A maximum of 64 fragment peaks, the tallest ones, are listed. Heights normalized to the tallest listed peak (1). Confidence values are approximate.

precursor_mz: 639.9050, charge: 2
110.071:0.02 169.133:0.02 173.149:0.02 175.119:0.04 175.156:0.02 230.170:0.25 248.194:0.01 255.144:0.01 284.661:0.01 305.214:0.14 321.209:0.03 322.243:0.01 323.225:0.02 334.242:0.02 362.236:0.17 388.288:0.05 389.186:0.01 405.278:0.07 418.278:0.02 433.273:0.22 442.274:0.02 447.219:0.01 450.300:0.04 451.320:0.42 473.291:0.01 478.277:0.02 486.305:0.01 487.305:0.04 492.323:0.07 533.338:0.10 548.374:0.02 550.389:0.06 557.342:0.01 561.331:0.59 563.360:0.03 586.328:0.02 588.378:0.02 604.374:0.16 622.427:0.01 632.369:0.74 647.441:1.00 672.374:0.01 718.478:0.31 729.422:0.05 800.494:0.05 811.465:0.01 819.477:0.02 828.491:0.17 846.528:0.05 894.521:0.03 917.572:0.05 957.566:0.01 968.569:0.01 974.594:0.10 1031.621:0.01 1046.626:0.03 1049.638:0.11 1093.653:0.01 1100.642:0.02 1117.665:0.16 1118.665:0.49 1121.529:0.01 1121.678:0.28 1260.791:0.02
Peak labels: 647.441 is y3 | 632.369 is b4 | 561.331 is b3 | 451.320 is y1 | 718.478 is y4 | 433.273 is b2 | 362.236 is b1 | 828.491 is b6 | 604.374 is a4 | 305.214 is cleaved tag | 533.338 is a3 | 405.278 is a2 | 550.389 is y2 | 800.494 is a6 | 917.572 is y6 | 729.422 is b5 | 334.242 is a1 | 811.465 is b6-NH3
Ranked matches:
1. (+304.21)-GAQAPVK(+304.21)	99%
Mass error: +0.1 ppm; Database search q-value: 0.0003; Neutral mass: 1277.795 Da

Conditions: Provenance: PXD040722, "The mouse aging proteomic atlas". The specimen is from Mus musculus. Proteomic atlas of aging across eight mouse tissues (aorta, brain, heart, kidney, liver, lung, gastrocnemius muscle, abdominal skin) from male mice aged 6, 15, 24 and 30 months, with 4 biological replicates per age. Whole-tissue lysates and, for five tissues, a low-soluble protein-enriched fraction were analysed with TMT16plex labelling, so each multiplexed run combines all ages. Recorded for this sample: strain: C57BL/6J; genotype: wild type; mixed in run: ages 6, 15, 24 and 30 months. Proteins were subjected to digestion with trypsin. The data come from Orbitrap Fusion Lumos.